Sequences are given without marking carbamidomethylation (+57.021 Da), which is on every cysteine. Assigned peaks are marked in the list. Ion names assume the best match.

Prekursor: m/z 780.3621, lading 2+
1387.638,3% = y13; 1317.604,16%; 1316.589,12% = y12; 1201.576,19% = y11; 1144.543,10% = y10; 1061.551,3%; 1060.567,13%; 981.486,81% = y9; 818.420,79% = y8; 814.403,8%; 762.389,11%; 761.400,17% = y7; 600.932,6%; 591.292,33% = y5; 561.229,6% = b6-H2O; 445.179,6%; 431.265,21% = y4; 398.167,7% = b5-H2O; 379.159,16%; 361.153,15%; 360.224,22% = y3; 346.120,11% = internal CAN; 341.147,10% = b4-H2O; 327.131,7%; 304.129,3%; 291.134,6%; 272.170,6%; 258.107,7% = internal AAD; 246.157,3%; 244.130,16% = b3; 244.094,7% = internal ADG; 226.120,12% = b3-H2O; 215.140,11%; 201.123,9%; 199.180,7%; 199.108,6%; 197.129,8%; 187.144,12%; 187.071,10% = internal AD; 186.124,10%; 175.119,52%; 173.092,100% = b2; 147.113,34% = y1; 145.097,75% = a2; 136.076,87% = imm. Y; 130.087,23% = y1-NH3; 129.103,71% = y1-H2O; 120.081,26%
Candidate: TAADGYYGGLCANVK
Est. probability: 99%
Mods: only the fixed ones; Chemical formula: C67H102N18O23S; Calculated monoisotopic mass: 1558.7086 Da; Bond coverage: 11 of 14; Measured neutral mass: 1558.710 Da

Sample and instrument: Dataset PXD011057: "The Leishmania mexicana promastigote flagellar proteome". The analysed material came from Leishmania mexicana MHOM/GT/2001/U1103. Experimental condition: run type: fraction series; time: promastigote stage; material: deflagellated cell bodies; extract: detergent-soluble (1% octylglucoside supernatant); fraction: gel slice 3. Proteolysis was carried out with trypsin. Acquisition was done on Q Exactive.